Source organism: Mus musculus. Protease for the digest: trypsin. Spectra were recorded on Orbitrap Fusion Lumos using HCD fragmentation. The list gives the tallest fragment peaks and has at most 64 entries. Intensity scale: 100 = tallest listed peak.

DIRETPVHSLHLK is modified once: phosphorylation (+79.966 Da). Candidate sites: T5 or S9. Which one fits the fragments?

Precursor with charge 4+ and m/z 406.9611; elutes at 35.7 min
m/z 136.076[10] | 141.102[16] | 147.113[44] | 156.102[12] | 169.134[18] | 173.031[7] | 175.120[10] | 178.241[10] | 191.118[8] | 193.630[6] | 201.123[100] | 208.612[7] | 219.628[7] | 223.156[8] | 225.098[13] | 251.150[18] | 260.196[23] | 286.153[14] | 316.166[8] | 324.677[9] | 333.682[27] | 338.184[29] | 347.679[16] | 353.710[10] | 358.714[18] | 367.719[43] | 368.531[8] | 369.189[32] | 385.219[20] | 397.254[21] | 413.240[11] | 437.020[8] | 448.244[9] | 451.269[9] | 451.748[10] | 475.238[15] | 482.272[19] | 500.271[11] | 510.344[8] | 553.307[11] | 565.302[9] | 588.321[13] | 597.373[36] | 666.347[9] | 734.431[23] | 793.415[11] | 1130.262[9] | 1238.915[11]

The modified site is T5, giving DIRET(ph)PVHSLHLK. T5 fits y_6++ at 367.719, y_5+ at 597.373 and y_6+ at 734.431; the alternative, S9, fails to.

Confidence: 0.99
Ion assignments: y_1+ at 147.113 | a_2+ at 201.123 | LH-CO internal at 223.156 | HS internal at 225.098 | LH internal at 251.150 | y_2+ at 260.196 | RE internal at 286.153 | HSL internal at 338.184 | b_6-H3PO4++ at 347.679 | y_6-H2O++ at 358.714 | y_6++ at 367.719 | b_3+ at 385.219 | y_3+ at 397.254 | SLHL internal at 451.269 | HSLH internal at 475.238 | y_4+ at 510.344 | y_5+ at 597.373 | y_6+ at 734.431 | b_7-H3PO4+ at 793.415